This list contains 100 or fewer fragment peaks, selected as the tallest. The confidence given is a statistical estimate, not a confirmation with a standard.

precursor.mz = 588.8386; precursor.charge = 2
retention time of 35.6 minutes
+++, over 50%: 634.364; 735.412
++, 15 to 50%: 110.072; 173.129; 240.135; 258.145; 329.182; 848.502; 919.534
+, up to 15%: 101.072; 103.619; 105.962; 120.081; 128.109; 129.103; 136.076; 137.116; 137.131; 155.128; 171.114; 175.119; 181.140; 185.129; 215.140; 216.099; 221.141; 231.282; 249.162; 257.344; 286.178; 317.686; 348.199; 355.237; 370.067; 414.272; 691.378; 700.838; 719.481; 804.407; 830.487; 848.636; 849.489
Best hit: ASVALTPTAPSR[Label:13C(6)]
P(correct): 90%
Modified residues: a heavy SILAC label on R12; Monoisotopic mass: 1175.6606 Da; Matched intensity: 60%; Cleavages seen: 5 of 11; Source protein: Protein ITPRID2 (ITPRID2, P28290); Location: 1151-1162; Taxon: Homo sapiens; Precursor neutral mass: 1175.663 Da; Order not fixed by the main ion series: A1-V3, P7-S11
Interpreted peaks: internal-VA at 171.114, y1 at 181.140, internal-AL at 185.129, internal-LT at 215.140, b3-H2O at 240.135, b3 at 258.145, internal-ALT at 286.178, y6 2+ at 317.686, b4 at 329.182, y3-NH3 at 348.199, y6 at 634.364, y7 at 735.412, y8-H2O at 830.487, y8 at 848.502, y9 at 919.534

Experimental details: Organism: Homo sapiens. Sample conditions: strain: SNU-16; material: cells; health: stomach cancer; fraction: fraction 6. The digest was prepared with trypsin. Fragmentation was carried out by HCD, with Q Exactive as the instrument.